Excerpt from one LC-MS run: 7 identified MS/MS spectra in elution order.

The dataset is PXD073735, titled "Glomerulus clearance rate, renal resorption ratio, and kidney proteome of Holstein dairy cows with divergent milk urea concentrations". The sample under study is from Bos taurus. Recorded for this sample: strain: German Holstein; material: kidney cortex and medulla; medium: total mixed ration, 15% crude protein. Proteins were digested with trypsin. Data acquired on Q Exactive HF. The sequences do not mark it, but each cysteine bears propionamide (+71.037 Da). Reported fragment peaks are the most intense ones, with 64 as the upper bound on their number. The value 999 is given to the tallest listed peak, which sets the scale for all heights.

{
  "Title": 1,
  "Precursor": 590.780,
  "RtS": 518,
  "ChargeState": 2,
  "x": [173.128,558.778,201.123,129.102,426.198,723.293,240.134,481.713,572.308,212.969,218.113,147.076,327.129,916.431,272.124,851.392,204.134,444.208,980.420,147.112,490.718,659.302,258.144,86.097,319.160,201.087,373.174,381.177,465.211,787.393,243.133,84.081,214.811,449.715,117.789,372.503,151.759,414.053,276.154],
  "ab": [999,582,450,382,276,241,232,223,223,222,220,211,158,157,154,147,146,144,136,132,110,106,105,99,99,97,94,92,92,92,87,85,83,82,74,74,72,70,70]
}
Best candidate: SIEKEENM[Oxidation]GK (0.99)
Formula: C47H81N13O20S; Calculated monoisotopic mass: 1179.5442 Da; Bond coverage: 6 of 9; From protein: 15-hydroxyprostaglandin dehydrogenase [NAD(+)] (HPGD, Q3T0C2); Residues: 193-202; Species: Bos taurus
Fragment annotation: 173.128 (a2); 558.778 (parent-CH4SO^2+); 201.123 (b2); 129.102 (y1-H2O); 426.198 (y7^2+); 723.293 (y6); 240.134 (internal EK-H2O); 481.713 (y8-H2O^2+); 916.431 (y8-CH4SO); 851.392 (y7); 204.134 (y2); 980.420 (y8); 147.112 (y1); 490.718 (y8^2+); 258.144 (internal EK); 86.097 (immonium L/I); 465.211 (y4); 787.393 (y7-CH4SO); 243.133 (internal IE); 84.081 (immonium K-NH3)

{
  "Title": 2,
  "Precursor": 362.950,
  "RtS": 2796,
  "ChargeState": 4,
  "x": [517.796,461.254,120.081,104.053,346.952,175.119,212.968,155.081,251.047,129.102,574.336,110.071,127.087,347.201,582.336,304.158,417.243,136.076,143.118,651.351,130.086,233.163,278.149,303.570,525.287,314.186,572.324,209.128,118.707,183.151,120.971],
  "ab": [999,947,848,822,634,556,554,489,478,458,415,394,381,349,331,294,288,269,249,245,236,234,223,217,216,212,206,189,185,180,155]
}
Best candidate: M[Oxidation]GPLINRPHLER (0.99)
Formula: C62H105N21O17S; Calculated monoisotopic mass: 1447.7718 Da; Bond coverage: 7 of 11; From protein: 4-trimethylaminobutyraldehyde dehydrogenase (ALDH9A1, Q2KJH9); Residues: 327-338; Species: Bos taurus
Fragment annotation: 517.796 (y8^2+); 461.254 (y7^2+); 104.053 (immonium M); 346.952 (parent-CH4SO^4+); 175.119 (y1); 155.081 (internal GP); 574.336 (y9^2+); 110.071 (immonium H); 127.087 (internal GP-CO); 347.201 (parent-CH4SO^4+ 13C); 304.158 (y2); 417.243 (y3); 651.351 (y5); 209.128 (y3^2+)

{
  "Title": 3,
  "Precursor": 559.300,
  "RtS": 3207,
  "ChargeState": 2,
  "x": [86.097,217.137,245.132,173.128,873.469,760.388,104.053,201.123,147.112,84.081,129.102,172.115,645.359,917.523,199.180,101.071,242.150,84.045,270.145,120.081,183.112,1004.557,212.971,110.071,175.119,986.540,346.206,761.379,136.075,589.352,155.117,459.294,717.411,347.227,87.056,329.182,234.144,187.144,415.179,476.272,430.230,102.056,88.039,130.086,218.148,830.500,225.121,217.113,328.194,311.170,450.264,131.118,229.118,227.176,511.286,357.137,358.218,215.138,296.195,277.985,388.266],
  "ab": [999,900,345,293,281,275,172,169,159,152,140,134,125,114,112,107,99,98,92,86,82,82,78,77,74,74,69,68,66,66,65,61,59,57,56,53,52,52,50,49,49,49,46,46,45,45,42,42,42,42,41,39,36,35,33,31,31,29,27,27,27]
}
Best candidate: MLLDGEIQAK (0.99)
Formula: C48H84N12O16S; Calculated monoisotopic mass: 1116.5849 Da; Bond coverage: 8 of 9; From protein: Alpha-aminoadipic semialdehyde synthase, mitochondrial (AASS, A8E657); Residues: 884-893; Species: Bos taurus
Fragment annotation: 86.097 (immonium L/I); 217.137 (a2); 245.132 (b2); 873.469 (y8); 760.388 (y7); 104.053 (immonium M); 201.123 (y2-NH3); 147.112 (y1); 84.081 (immonium K-NH3); 129.102 (y1-H2O); 645.359 (y6); 199.180 (internal LL-CO); 101.071 (immonium Q); 242.150 (internal IQ); 84.045 (immonium E-H2O); 986.540 (y9); 346.206 (y3); 459.294 (y4); 329.182 (y3-NH3); 415.179 (internal LDGE); 102.056 (immonium E); 88.039 (immonium D); 130.086 (y1-NH3); 218.148 (y2); 229.118 (internal LD); 227.176 (internal LL); 358.218 (b3)

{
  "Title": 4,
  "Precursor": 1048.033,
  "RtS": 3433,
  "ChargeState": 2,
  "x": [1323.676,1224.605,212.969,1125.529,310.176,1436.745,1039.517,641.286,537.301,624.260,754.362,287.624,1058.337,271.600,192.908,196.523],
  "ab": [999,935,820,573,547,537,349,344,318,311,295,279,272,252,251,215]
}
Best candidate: GGDQTSLLVVDKETDNIYK (0.90)
Formula: C90H147N23O34; Calculated monoisotopic mass: 2094.0481 Da; Bond coverage: 6 of 18; From protein: Na(+)/H(+) exchange regulatory cofactor NHE-RF3 (PDZK1, Q3T0X8); Residues: 310-328; Species: Bos taurus
Fragment annotation: 1323.676 (y11); 1224.605 (y10); 1125.529 (y9); 310.176 (y2); 1436.745 (y12); 1039.517 (parent-NH3^2+); 641.286 (b7-H2O); 537.301 (y4); 754.362 (b8-H2O)

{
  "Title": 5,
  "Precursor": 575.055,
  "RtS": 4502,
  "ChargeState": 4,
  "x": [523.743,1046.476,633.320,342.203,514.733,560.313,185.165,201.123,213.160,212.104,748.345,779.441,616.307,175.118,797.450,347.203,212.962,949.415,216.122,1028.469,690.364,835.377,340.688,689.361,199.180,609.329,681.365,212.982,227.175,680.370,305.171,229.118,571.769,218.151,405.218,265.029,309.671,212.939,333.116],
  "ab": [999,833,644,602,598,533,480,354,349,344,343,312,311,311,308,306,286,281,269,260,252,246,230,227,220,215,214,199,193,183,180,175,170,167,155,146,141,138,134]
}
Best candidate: LVGQGATAVLLDLPNSDGETQAK (0.90)
Formula: C98H165N27O36; Calculated monoisotopic mass: 2296.1911 Da; Bond coverage: 8 of 22; From protein: 3-hydroxyacyl-CoA dehydrogenase type-2 (HSD17B10, O02691); Residues: 30-52; Species: Bos taurus
Fragment annotation: 523.743 (y10^2+); 1046.476 (y10); 633.320 (y6); 342.203 (internal LLD); 514.733 (y10-H2O^2+); 185.165 (a2); 201.123 (y2-NH3); 213.160 (b2); 212.104 (internal PN); 748.345 (y7); 779.441 (b9-H2O); 797.450 (b9); 949.415 (y9); 1028.469 (y10-H2O); 835.377 (y8); 199.180 (internal LL-CO); 609.329 (b7-H2O); 227.175 (internal LL); 680.370 (b8-H2O); 229.118 (internal LD); 571.769 (y11-NH3^2+); 218.151 (y2)

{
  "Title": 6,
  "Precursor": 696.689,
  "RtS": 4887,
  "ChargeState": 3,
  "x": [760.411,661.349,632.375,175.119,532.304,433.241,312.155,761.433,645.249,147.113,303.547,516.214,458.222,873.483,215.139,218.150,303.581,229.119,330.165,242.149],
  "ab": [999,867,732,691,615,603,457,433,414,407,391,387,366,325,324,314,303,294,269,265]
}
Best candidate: DTLQLPMSAEELVEVSQAK (0.90)
Formula: C89H150N22O33S; Calculated monoisotopic mass: 2087.0456 Da; Bond coverage: 8 of 18; From protein: Pseudouridine 5'-phosphatase (PUDP, A0AAA9TKF0); Residues: 66-84; Species: Bos taurus
Fragment annotation: 760.411 (y7); 661.349 (y6); 532.304 (y5); 433.241 (y4); 312.155 (b3-H2O); 645.249 (internal PMSAEE); 147.113 (y1); 516.214 (internal PMSAE); 458.222 (b4); 215.139 (internal TL); 218.150 (y2); 229.119 (internal VE); 330.165 (b3); 242.149 (internal LQ)

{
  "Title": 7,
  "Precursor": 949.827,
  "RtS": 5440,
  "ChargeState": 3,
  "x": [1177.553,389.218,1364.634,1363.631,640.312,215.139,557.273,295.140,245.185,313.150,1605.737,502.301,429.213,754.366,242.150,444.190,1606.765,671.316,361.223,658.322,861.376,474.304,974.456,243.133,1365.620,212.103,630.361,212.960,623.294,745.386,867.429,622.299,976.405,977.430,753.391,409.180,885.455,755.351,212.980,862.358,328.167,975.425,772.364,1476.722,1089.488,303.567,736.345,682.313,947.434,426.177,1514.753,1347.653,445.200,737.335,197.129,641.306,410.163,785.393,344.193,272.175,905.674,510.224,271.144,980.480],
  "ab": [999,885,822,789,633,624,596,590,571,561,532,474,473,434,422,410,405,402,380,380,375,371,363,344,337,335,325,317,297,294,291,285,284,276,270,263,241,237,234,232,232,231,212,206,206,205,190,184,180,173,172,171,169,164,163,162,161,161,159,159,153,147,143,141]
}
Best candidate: GLAFIQDPDGYWIEILNPNTMITII (0.90)
Formula: C133H203N29O38S; Calculated monoisotopic mass: 2846.4565 Da; Bond coverage: 9 of 24; From protein: Lactoylglutathione lyase (GLO1, A4FUZ1); Residues: 160-184; Species: Bos taurus
Fragment annotation: 1177.553 (b11); 389.218 (b4); 1364.634 (b12 13C); 1363.631 (b12); 557.273 (internal PNTMI); 295.140 (internal PNT-H2O); 245.185 (y2); 313.150 (internal PNT); 502.301 (b5); 429.213 (internal WIE); 242.150 (b3); 444.190 (internal PNTM); 361.223 (a4); 658.322 (internal PNTMIT); 474.304 (a5); 630.361 (b6); 745.386 (b7); 1476.722 (b13)